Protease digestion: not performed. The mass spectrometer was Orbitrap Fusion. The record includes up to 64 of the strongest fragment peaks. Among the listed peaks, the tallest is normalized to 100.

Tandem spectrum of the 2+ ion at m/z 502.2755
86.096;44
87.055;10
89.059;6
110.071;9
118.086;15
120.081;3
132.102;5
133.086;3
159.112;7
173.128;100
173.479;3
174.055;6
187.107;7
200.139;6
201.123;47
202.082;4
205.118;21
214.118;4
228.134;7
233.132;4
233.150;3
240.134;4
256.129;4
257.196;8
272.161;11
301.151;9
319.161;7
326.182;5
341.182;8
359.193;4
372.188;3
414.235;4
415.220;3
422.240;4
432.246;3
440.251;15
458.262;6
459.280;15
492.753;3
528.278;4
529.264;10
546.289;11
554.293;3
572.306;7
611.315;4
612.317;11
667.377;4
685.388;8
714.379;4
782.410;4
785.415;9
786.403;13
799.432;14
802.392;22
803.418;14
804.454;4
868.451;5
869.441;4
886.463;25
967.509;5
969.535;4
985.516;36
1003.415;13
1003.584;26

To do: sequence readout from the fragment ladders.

The precursor ion (m/z 502.2755, charge 2+) has a neutral mass of 1002.536 Da.

y series | from C-terminus | start H2O + H+ (19.018):
y1 118.086: +99.068 = V
y2 205.118: +87.032 = S
y3 319.161: +114.043 = N
y4 432.246: +113.085 = L/I
y5 546.289: +114.043 = N
y(n) 803.418: +257.129 = possibly A + W, or E + K, or R + T (order not shown)
Final y -> MH+: 200.13 = possibly L/I + S, or T + V (order not shown)

The b series is read from the N-terminus and starts from a proton (1.007):
b2 201.123: +200.116 = possibly L/I + S, or T + V (order not shown)
b3 272.161: +71.038 = A
b4 359.193: +87.032 = S
b5 458.262: +99.069 = V
b6 572.306: +114.044 = N
b7 685.388: +113.082 = L/I
b8 799.432: +114.044 = N
b9 886.463: +87.031 = S
Subtracting water and the last b ion from MH+: 99.07 = V

Putting the steps together: <200.116>ASVNLNSV. This is not a full sequence. L stands for leucine or isoleucine, which have the same mass.

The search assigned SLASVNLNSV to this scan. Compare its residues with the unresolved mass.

200.116 = SL (calculated 200.116)
Total: 1002.535 Da calculated, 1002.536 Da from the precursor.

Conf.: 0.99
Ion assignments: 86.096 [imm L/I] | 87.055 [imm N] | 118.086 [y1] | 173.128 [a2] | 187.107 [y2-H2O] | 200.139 [int. NL-CO] | 201.123 [b2] | 202.082 [int. NS] | 205.118 [y2] | 214.118 [int. VN] | 228.134 [int. NL] | 272.161 [b3] | 301.151 [y3-H2O] | 319.161 [y3] | 341.182 [b4-H2O] | 359.193 [b4] | 372.188 [int. ASVN] | 414.235 [y4-H2O] | 415.220 [y4-NH3] | 432.246 [y4] | 440.251 [b5-H2O] | 458.262 [b5] | 528.278 [y5-H2O] | 529.264 [y5-NH3] | 546.289 [y5] | 554.293 [b6-H2O] | 572.306 [b6] | 667.377 [b7-H2O] | 685.388 [b7] | 714.379 [y7-H2O] | 782.410 [b8-NH3] | 785.415 [y8-H2O] | 786.403 [y8-NH3] | 799.432 [b8] | 803.418 [y8] | 868.451 [b9-H2O] | 869.441 [b9-NH3] | 886.463 [b9]